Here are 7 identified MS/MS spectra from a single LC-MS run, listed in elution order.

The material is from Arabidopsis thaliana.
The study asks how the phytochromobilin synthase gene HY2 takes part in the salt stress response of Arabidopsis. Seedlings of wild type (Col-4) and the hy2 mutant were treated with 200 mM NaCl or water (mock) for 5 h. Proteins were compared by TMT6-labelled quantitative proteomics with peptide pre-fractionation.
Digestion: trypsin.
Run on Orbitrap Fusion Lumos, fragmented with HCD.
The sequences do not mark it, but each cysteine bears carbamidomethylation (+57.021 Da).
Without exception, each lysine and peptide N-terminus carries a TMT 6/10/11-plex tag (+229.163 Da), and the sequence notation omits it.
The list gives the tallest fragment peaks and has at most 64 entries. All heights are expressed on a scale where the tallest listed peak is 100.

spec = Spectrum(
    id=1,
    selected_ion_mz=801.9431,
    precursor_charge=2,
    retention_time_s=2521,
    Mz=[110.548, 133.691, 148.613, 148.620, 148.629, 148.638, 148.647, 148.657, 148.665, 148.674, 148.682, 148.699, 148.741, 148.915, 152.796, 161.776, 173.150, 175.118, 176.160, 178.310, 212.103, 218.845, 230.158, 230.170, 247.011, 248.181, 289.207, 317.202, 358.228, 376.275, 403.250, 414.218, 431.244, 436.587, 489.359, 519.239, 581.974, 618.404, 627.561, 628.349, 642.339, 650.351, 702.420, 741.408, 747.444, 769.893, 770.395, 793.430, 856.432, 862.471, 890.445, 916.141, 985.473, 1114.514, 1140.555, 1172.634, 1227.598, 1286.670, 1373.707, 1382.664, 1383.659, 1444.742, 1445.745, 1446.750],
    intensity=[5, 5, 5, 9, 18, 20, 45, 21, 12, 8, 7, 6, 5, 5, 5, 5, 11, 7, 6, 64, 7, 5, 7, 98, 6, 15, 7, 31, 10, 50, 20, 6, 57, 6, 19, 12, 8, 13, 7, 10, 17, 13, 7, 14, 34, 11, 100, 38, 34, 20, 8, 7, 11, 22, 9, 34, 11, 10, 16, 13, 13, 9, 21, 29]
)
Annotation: 230.170 intact tag; 289.207 a1; 317.202 b1; 376.275 y1; 403.250 a2; 414.218 b2-NH3; 431.244 b2; 489.359 y2; 618.404 y3; 642.339 b4; 741.408 b5; 747.444 y4; 793.430 precursor-NH3++; 856.432 b6; 862.471 y5; 985.473 b7; 1114.514 b8; 1172.634 y8; 1227.598 b9; 1286.670 y9
Ranked matches:
1) SNPNVDEELK (99%)
Matched intensity: 47%
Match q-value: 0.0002

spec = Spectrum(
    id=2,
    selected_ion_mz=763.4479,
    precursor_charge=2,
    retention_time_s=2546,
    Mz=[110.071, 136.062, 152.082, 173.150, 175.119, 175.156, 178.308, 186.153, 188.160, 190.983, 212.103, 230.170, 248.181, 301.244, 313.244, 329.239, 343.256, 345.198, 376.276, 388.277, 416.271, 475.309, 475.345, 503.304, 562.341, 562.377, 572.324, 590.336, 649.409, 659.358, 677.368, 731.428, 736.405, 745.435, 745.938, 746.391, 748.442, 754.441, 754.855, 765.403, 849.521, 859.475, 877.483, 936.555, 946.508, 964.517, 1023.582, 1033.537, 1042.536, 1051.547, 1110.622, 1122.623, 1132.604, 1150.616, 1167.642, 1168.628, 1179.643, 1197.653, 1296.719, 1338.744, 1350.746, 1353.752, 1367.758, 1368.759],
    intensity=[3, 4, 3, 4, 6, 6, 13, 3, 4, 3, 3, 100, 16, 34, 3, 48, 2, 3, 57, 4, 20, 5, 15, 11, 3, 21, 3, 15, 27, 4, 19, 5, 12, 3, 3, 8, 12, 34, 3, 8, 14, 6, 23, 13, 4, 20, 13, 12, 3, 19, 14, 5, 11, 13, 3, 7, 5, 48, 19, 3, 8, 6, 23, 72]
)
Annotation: 230.170 intact tag; 301.244 a1; 329.239 b1; 376.276 y1; 388.277 a2; 416.271 b2; 475.309 a3; 475.345 y2; 503.304 b3; 562.341 a4; 562.377 y3; 572.324 b4-H2O; 590.336 b4; 649.409 y4; 659.358 b5-H2O; 677.368 b5; 746.391 b6-H2O; 754.441 precursor-H2O++; 849.521 y6; 859.475 b7-H2O; 877.483 b7; 936.555 y7; 946.508 b8-H2O; 964.517 b8; 1023.582 y8; 1033.537 b9-H2O; 1051.547 b9; 1110.622 y9; 1122.623 a10; 1132.604 b10-H2O; 1150.616 b10; 1179.643 y10-H2O; 1197.653 y10
Ranked matches:
1) VSSSSSLSSVK (99%)
Matched intensity: 71%
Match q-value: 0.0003

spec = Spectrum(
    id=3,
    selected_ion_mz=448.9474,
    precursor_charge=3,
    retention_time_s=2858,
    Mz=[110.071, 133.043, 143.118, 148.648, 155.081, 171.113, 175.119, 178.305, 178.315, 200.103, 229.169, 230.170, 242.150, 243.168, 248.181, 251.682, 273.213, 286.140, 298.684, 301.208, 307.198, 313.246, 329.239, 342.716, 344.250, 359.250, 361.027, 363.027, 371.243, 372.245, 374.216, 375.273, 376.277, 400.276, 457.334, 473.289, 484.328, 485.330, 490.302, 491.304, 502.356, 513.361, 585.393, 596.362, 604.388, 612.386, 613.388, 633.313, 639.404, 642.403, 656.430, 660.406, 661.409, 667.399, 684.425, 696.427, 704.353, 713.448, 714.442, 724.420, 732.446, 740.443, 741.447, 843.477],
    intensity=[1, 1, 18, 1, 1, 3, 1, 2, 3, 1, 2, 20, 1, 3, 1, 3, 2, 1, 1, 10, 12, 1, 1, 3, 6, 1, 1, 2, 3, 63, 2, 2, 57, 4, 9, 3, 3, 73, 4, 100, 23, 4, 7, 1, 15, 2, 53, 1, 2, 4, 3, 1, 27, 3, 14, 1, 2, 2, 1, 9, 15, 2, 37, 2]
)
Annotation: 143.118 int GI-CO; 171.113 int GI; 200.103 int QA; 230.170 intact tag; 242.150 int LQ; 273.213 a1; 286.140 int GID; 301.208 b1; 344.250 a2; 359.250 y1-NH3; 372.245 b2; 376.277 y1; 457.334 a3; 473.289 y2-H2O; 485.330 b3; 491.304 y2; 585.393 a4; 596.362 b4-NH3; 604.388 y3; 613.388 b4; 656.430 a5; 661.409 y4; 667.399 b5-NH3; 684.425 b5; 713.448 a6; 714.442 y5-H2O; 724.420 b6-NH3; 732.446 y5; 741.447 b6; 843.477 y6-NH3
Ranked matches:
1) AALQAGIDK (99%)
Matched intensity: 85%
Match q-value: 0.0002
Probable co-eluting peptide: VALEACVQAR [z=3] - 175.119 y1; 374.216 y3; 400.276 b2; 513.361 b3; 633.313 y5; 642.403 b4; 704.353 y6

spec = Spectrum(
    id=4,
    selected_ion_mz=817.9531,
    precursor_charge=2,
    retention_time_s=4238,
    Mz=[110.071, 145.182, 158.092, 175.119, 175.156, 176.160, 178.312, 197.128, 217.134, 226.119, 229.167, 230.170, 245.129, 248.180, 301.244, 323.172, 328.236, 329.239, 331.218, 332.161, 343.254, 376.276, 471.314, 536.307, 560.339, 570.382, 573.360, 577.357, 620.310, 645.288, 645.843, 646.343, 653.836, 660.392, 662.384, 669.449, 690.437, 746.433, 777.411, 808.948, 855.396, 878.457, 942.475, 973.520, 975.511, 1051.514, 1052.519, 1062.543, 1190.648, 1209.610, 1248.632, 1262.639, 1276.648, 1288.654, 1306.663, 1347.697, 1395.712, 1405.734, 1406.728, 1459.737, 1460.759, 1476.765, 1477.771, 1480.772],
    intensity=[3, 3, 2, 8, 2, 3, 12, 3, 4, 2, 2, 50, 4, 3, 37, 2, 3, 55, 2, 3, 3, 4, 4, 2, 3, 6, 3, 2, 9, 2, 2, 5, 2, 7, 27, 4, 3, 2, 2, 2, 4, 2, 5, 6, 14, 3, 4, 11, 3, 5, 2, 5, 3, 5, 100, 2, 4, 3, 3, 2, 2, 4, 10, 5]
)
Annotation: 158.092 y1-NH3; 175.119 y1; 217.134 int PF-CO; 230.170 intact tag; 245.129 int PF; 301.244 a1; 329.239 b1; 332.161 int PFS; 573.360 b3; 645.288 int PFSPTD; 653.836 y12++; 660.392 b4; 662.384 y6; 777.411 y7; 808.948 precursor-H2O++; 878.457 y8; 973.520 b7; 975.511 y9; 1062.543 y10; 1209.610 y11; 1248.632 b10; 1288.654 y12-H2O; 1306.663 y12; 1347.697 b11
Ranked matches:
1) VPFSPTDSSTVLR (99%)
Matched intensity: 70%
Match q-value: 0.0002

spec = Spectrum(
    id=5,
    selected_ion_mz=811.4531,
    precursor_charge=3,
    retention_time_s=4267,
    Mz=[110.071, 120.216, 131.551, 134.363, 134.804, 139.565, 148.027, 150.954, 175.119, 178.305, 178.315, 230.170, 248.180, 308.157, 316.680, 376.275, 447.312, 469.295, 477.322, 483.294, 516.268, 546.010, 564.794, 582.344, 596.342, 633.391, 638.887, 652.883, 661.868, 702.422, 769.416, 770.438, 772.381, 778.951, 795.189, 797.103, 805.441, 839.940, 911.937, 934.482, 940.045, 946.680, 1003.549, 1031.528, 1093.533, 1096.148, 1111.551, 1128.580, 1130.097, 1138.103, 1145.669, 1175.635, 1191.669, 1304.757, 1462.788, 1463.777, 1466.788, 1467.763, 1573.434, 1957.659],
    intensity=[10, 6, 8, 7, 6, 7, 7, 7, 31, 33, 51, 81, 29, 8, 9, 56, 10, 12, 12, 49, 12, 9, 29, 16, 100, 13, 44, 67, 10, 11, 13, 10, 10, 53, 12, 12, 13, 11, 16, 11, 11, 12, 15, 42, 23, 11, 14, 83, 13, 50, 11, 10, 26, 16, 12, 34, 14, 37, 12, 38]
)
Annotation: 175.119 y1; 230.170 intact tag; 483.294 b4++; 516.268 y9++; 564.794 y10++; 596.342 b6++; 652.883 b7++; 805.441 precursor-H2O+++; 934.482 y8; 1031.528 y9; 1111.551 y10-NH3; 1128.580 y10; 1191.669 b6; 1304.757 b7; 1467.763 y13
Ranked matches:
1) SQYKPELPPCLQGTTVR (90%)
Matched intensity: 44%
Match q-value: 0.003

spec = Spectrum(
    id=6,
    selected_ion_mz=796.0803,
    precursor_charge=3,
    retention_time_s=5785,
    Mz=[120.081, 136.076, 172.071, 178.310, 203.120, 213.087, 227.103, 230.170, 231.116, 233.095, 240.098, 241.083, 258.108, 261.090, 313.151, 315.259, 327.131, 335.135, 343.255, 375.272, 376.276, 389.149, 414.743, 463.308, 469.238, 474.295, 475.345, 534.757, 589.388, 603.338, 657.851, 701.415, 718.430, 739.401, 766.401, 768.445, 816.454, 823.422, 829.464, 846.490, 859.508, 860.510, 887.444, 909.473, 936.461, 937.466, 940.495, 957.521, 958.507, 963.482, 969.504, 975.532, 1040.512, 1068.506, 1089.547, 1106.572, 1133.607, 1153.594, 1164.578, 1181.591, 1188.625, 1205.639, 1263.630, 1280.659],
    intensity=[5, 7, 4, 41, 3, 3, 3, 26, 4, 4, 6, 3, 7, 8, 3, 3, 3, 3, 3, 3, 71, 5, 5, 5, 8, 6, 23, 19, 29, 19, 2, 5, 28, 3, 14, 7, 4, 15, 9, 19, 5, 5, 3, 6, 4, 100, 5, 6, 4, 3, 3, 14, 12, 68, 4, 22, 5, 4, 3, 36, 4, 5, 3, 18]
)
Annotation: 136.076 immonium Y; 172.071 int GN; 203.120 int VM-CO; 230.170 intact tag; 231.116 int VM; 233.095 int ME-CO; 240.098 int EQ-H2O; 258.108 int EQ; 261.090 int ME; 315.259 a1; 335.135 int YGN; 343.255 b1; 376.276 y1; 389.149 int MEQ; 414.743 y5-H2O++; 474.295 b2; 475.345 y2; 589.388 y3; 603.338 b3; 718.430 y4; 766.401 b4; 823.422 b5; 829.464 y5-NH3; 846.490 y5; 909.473 a6; 937.466 b6; 957.521 y6-H2O; 958.507 y6-NH3; 975.532 y6; 1040.512 a7; 1068.506 b7; 1089.547 y7-NH3; 1106.572 y7; 1153.594 a8; 1181.591 b8; 1188.625 y8-NH3; 1205.639 y8; 1263.630 b9-NH3; 1280.659 b9
Ranked matches:
1) LMEYGNMLVMEQENVK (99%)
Matched intensity: 80%
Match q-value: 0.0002

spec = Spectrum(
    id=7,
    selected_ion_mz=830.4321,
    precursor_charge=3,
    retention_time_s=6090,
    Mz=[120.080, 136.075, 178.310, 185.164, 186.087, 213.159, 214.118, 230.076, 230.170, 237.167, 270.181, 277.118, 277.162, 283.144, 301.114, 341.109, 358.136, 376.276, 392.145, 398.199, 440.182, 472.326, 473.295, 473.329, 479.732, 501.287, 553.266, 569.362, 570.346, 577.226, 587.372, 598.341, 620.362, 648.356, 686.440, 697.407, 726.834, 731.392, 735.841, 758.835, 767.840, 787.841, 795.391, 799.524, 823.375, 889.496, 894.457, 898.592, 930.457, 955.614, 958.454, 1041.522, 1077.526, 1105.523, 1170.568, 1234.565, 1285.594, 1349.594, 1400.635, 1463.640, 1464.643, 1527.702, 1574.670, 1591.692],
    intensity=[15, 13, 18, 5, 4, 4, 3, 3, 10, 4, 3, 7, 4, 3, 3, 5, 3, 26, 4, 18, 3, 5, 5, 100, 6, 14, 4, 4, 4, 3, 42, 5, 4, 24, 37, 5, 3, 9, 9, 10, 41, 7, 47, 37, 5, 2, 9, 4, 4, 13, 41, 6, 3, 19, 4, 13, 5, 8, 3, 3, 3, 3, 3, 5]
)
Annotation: 120.080 immonium F; 136.075 immonium Y; 185.164 int VI-CO; 186.087 int NA; 213.159 int VI; 214.118 int VN; 230.076 int DN; 230.170 intact tag; 237.167 y2++; 270.181 int GVI; 277.118 int FE; 301.114 int DNA; 358.136 int DNAG; 376.276 y1; 392.145 int FED; 440.182 int YFE; 473.295 a3; 473.329 y2; 501.287 b3; 569.362 y3-H2O; 570.346 y3-NH3; 587.372 y3; 620.362 a4; 648.356 b4; 686.440 y4; 731.392 b5-CH4SO; 795.391 b5; 799.524 y5; 894.457 b6-CH4SO; 898.592 y6; 930.457 a6; 955.614 y7; 958.454 b6; 1041.522 b7-CH4SO; 1077.526 a7; 1105.523 b7; 1170.568 b8-CH4SO; 1234.565 b8; 1285.594 b9-CH4SO; 1349.594 b9; 1463.640 b10; 1464.643 b10 isotope; 1527.702 b12-CH4SO; 1574.670 b12-NH3; 1591.692 b12
Ranked matches:
1) DGVFM[+15.9949]YFEDNAGVIVNPK (99%)
Matched intensity: 79%
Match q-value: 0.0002